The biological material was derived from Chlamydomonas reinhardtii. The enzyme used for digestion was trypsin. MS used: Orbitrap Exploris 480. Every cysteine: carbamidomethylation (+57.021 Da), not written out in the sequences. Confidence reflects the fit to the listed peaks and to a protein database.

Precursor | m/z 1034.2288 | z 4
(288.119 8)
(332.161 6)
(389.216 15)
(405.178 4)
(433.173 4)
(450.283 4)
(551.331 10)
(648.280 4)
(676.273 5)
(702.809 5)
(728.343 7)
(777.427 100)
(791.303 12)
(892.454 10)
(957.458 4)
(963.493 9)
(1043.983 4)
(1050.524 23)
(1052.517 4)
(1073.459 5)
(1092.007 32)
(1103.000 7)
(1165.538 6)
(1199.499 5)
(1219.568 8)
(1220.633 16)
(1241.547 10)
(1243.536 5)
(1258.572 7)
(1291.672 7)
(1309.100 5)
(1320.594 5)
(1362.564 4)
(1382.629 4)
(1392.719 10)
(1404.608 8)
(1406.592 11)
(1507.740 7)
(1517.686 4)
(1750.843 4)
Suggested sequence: FLGPFSEGDTPAYLTGEFPGDYGWDTAGLSADPETFKR with a sodium ion in place of a proton (+21.982 Da) (unlocalised) [0.90]
Measured neutral mass: 4132.886 Da
Identified fragments: 450.283 (y3); 551.331 (y4); 777.427 (y6); 389.216 (y6++); 892.454 (y7); 963.493 (y8); 1050.524 (y9); 1220.633 (y11); 1291.672 (y12); 1392.719 (y13); 1507.740 (y14); 1750.843 (y16); 957.458 (y17++); 1092.007 (y20++); 728.343 (y20+++); 1165.538 (y21++); 1258.572 (y23++); 1309.100 (y24++); 1073.459 (b10); 1241.547 (b12); 1404.608 (b13); 1517.686 (b14); 288.119 (int TGE); 332.161 (int PFS); 433.173 (int PGDY); 676.273 (int PGDYGW)